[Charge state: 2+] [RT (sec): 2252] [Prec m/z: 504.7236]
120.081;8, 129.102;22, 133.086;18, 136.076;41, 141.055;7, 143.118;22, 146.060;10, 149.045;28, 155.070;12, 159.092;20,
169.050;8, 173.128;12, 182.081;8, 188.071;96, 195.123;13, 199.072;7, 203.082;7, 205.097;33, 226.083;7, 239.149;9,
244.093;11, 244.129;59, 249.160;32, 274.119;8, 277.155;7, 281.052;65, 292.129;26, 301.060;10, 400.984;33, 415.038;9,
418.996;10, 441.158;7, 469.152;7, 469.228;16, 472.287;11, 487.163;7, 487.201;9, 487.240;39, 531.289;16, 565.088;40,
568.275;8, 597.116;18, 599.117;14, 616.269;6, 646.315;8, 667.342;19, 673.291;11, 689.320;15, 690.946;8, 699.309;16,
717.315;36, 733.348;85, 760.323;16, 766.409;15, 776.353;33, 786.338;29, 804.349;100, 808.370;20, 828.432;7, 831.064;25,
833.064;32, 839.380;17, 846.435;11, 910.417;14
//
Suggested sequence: DERGGTTSW - 0.90
Chemical formula: C41H61N13O17 | Theoretical neutral mass: 1007.4308 Da | Backbone bonds with an ion: 3 of 8 | Source protein: Transcription factor 12 (TCF12, Q99081) | Protein positions: 52-60 | Taxon: Homo sapiens | Observed mass: 1007.433 Da
Ion assignments:
  205.097 y1+ +W
  292.129 y2+ +S
  616.269 b6+
  717.315 b7+ +T
  804.349 b8+ +S
  274.119 y2-H2O+
  699.309 b7-H2O+
  786.338 b8-H2O+
  689.320 a7+
  776.353 a8+
  159.092 imm(W)

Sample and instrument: Taxon: Homo sapiens. Sample details: material: primary tumor tissue (large intestine); clinical group: colorectal adenocarcinoma; extract: HLA class I peptides (W6/32 immunoprecipitation). No protease digestion was performed before the peptides were measured. Spectrometer: Orbitrap Ascend.